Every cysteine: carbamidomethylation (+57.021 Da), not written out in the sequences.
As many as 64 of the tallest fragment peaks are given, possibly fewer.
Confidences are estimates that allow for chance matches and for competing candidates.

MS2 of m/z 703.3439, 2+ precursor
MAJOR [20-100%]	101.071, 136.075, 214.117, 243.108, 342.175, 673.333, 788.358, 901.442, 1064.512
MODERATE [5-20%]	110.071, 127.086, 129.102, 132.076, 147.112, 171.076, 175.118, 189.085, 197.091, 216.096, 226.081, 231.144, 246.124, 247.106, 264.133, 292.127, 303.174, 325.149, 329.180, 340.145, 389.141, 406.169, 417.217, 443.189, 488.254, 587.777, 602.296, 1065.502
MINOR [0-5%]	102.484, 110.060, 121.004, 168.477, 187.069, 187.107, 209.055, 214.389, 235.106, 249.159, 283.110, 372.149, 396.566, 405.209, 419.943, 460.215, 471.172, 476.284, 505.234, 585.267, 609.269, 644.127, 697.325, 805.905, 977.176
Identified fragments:
175.118  y1 +R
303.174  y2 +Q
417.217  y3 +N
488.254  y4 +A
602.296  y5 +N
673.333  y6 +A
788.358  y7 +D
901.442  y8 +I
1064.512  y9 +Y
214.117  b2 +VN
342.175  b3 +Q
505.234  b4 +Y
585.267  y5-NH3
587.777  y10-H2O++
197.091  b2-NH3
325.149  b3-NH3
187.069  internal DA
243.108  internal NQ
264.133  internal QY-CO
292.127  internal QY
372.149  internal DANA
405.209  internal QYI
406.169  internal NQY
101.071  immonium Q
136.075  immonium Y
Proposed peptides:
  VNQYIDANANQR	0.99
PTMs: none; Molecular formula: C58H92N20O21; Monoisotopic mass: 1404.6746 Da; Error: -1.0 ppm; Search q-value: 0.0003; Precursor neutral mass: 1404.673 Da; Residues whose order the peaks leave open: V1-N2

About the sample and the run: Proteolysis was carried out with trypsin. Data acquired on Q Exactive. These are deconvoluted peaks, so an ion of higher charge, the precursor included, can appear at its 1+ m/z.